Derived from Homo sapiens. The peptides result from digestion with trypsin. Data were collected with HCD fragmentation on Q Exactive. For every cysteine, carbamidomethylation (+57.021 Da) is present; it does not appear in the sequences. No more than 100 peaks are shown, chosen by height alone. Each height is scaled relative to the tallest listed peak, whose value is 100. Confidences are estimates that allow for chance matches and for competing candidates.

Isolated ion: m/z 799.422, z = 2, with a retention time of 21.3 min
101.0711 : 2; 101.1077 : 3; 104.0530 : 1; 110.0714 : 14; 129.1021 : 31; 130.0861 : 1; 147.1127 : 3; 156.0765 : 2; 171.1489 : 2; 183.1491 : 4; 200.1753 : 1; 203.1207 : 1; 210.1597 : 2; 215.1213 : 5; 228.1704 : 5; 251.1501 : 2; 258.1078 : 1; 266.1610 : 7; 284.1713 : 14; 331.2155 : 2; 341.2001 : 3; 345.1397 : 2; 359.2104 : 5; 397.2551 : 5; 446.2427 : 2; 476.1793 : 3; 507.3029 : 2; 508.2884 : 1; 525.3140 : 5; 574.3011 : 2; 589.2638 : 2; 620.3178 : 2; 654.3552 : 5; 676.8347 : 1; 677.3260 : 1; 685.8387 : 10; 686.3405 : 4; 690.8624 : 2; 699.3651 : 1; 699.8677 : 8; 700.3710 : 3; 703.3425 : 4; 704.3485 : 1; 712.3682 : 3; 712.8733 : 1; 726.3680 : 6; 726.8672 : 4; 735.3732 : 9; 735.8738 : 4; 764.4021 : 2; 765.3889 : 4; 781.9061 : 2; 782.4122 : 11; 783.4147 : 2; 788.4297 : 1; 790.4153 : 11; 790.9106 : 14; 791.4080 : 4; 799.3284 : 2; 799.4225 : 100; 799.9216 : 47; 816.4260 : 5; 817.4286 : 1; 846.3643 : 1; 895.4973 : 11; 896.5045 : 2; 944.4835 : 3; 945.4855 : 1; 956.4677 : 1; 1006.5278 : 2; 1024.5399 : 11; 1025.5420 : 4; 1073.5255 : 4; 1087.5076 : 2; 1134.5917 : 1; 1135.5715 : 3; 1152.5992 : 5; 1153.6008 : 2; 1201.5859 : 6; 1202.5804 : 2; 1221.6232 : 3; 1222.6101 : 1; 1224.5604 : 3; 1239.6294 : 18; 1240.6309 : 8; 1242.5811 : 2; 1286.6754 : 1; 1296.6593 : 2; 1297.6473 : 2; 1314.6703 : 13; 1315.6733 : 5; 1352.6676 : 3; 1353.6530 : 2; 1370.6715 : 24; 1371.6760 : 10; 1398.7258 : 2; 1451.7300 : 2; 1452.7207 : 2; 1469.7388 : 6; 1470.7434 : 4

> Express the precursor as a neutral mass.
It comes to 1596.829 Da, via (m/z − 1.00728) × 2.

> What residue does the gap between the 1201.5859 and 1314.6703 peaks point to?
Peak-to-peak difference 113.0844; matches leucine or isoleucine (L/I), residue mass 113.0841.

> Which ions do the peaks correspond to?
101.07 imm Q, 101.11 a1, 104.05 imm M, 110.07 imm H, 129.10 y1-H2O, 130.09 y1-NH3, 147.11 y1, 200.18 a2, 210.16 b2-H2O, 228.17 b2, 251.15 LH internal, 258.11 QE internal, 266.16 y2-H2O, 284.17 y2, 331.22 a3, 341.20 b3-H2O, 345.14 SQE internal, 359.21 b3, 397.26 y3, 446.24 b4, 476.18 MSQE internal, 507.30 y4-H2O, 508.29 y4-NH3, 525.31 y4, 574.30 b5, 620.32 y10²⁺, 654.36 y5, 676.83 y11-H2O²⁺, 677.33 y11-NH3²⁺, 685.84 y11²⁺, 686.34 y11²⁺ isotope, 703.34 b6, 704.35 b6 isotope, 726.37 b12²⁺, 726.87 b12²⁺ isotope, 735.37 y12²⁺, 735.87 y12²⁺ isotope, 764.40 y6-H2O, 765.39 y6-NH3, 782.41 y6, 783.41 y6 isotope, 788.43 a7, 790.42 parent-H2O²⁺, 790.91 parent-NH3²⁺, 791.41 parent-NH3²⁺ isotope, 799.42 parent²⁺, 799.92 parent²⁺ isotope, 816.43 b7, 817.43 b7 isotope, 895.50 y7, 896.50 y7 isotope, 944.48 b8, 945.49 b8 isotope, 1006.53 y8-H2O, 1024.54 y8, 1025.54 y8 isotope, 1073.53 b9, 1134.59 y9-H2O, 1135.57 y9-NH3, 1152.60 y9, 1153.60 y9 isotope, 1201.59 b10, 1202.58 b10 isotope, 1221.62 y10-H2O, 1222.61 y10-NH3, 1239.63 y10, 1240.63 y10 isotope, 1286.68 a11, 1296.66 b11-H2O, 1314.67 b11, 1315.67 b11 isotope, 1352.67 y11-H2O, 1353.65 y11-NH3, 1370.67 y11, 1371.68 y11 isotope, 1451.73 b12, 1452.72 y12-NH3, 1469.74 y12, 1470.74 y12 isotope

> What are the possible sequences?
* KVMSQEIQEQLHK	99%